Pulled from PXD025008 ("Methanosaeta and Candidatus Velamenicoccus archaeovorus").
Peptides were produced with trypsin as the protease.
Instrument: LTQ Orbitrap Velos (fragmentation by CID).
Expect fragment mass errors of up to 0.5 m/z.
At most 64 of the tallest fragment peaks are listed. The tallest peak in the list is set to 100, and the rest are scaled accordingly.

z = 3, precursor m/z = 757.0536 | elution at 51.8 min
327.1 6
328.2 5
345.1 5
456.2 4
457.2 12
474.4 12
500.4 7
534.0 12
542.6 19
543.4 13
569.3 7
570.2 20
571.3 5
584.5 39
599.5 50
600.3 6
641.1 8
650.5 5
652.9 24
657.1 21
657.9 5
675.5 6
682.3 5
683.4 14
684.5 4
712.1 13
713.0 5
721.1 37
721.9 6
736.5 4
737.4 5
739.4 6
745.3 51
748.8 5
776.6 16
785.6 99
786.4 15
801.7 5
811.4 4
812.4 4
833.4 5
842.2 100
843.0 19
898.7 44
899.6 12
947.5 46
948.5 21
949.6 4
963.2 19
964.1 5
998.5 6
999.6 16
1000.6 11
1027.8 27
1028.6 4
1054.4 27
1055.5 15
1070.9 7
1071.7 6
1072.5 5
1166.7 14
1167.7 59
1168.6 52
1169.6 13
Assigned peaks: 650.5 y6, 947.5 y9 +PTV, 542.6 y10 2+ +H, 599.5 y11 2+ +I, 657.1 y12 2+ +D, 721.1 y13 2+ +Q, 785.6 y14 2+ +E, 842.2 y15 2+ +L, 898.7 y16 2+ +L, 963.2 y17 2+ +E, 1027.8 y18 2+ +E, 345.1 b3 +QSE, 534.0 y10-H2O 2+, 776.6 y14-H2O 2+, 327.1 b3-H2O, 456.2 b4-H2O, 457.2 b4-NH3, 569.3 b5-H2O, 570.2 b5-NH3, 682.3 b6-H2O, 683.4 b6-NH3, 811.4 b7-H2O, 812.4 b7-NH3, 1054.4 b9-H2O, 584.5 b10-H2O 2+, 652.9 b11-H2O 2+, 474.4 y9 2+ or b4, 571.3 b5-NH3 M+1, 684.5 b6-NH3 M+1, 948.5 y9 M+1
Call: QSEELLEQDIHPTVIAAGYR
Chance of being right: 99%
Molecular formula: C99H157N27O34
Explained intensity: 63%
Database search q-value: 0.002
Neutral mass: 2268.139 Da
Order taken from the database: Q1-S2, P12-V14, I15-R20